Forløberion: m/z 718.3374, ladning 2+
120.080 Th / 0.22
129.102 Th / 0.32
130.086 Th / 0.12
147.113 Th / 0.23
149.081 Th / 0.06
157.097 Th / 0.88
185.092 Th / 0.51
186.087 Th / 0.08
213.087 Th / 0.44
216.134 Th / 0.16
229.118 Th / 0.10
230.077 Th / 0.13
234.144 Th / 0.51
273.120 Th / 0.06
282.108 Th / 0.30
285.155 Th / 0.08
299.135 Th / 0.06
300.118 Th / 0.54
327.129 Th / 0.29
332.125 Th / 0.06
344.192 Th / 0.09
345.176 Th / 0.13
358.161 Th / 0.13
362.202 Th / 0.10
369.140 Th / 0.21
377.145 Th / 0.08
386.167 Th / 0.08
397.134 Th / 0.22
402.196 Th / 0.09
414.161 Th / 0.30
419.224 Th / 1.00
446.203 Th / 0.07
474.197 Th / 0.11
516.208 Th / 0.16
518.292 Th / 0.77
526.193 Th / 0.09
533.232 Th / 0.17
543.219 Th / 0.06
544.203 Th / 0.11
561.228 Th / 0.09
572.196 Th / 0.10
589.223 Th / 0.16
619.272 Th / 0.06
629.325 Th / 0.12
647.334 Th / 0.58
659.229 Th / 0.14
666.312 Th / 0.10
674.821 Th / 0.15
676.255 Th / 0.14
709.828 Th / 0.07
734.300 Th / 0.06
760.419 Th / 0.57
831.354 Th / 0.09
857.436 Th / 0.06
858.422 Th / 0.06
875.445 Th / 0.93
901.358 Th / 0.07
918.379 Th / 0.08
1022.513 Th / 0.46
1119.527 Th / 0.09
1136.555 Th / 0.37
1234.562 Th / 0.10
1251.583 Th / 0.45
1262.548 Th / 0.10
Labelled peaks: Imm-F = 120.080 | y1-H2O = 129.102 | y1-NH3 = 130.086 | y1 = 147.113 | a2 = 157.097 | b2 = 185.092 | internal GQ = 186.087 | internal PD = 213.087 | y2-H2O = 216.134 | internal DL = 229.118 | internal DN = 230.077 | y2 = 234.144 | internal GQS = 273.120 | b3-H2O = 282.108 | internal VGQ = 285.155 | b3 = 300.118 | internal PDN = 327.129 | y3-H2O = 344.192 | y3-NH3 = 345.176 | internal DLE = 358.161 | y3 = 362.202 | internal DNF = 377.145 | a4 = 386.167 | b4-NH3 = 397.134 | y4-NH3 = 402.196 | b4 = 414.161 | y4 = 419.224 | internal PDNF = 474.197 | y5 = 518.292 | a5 = 533.232 | b5-H2O = 543.219 | b5-NH3 = 544.203 | b5 = 561.228 | internal PDNFD = 589.223 | y6-H2O = 629.325 | y6 = 647.334 | b6-NH3 = 659.229 | y12-NH3 2+ = 666.312 | y12 2+ = 674.821 | b6 = 676.255 | precursor-NH3 2+ = 709.828 | y7 = 760.419 | y8-H2O = 857.436 | y8-NH3 = 858.422 | y8 = 875.445 | b8-NH3 = 901.358 | b8 = 918.379 | y9 = 1022.513 | y10-NH3 = 1119.527 | y10 = 1136.555 | y11-NH3 = 1234.562 | y11 = 1251.583
Call: SPDNFDLEVGQSK
How sure: firm
Chemical formula: C61H94N16O24
Calculated mass: 1434.6627 Da
Bonds covered: 12 of 12
Species: Marchantia polymorpha
Neutral mass: 1434.660 Da
Termini: one end was not made by the enzyme
Stretches of unproven order: none

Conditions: Sample source (organism): Marchantia polymorpha. Proteolysis was carried out with trypsin. MS/MS on Orbitrap Exploris 480, fragmentation by HCD.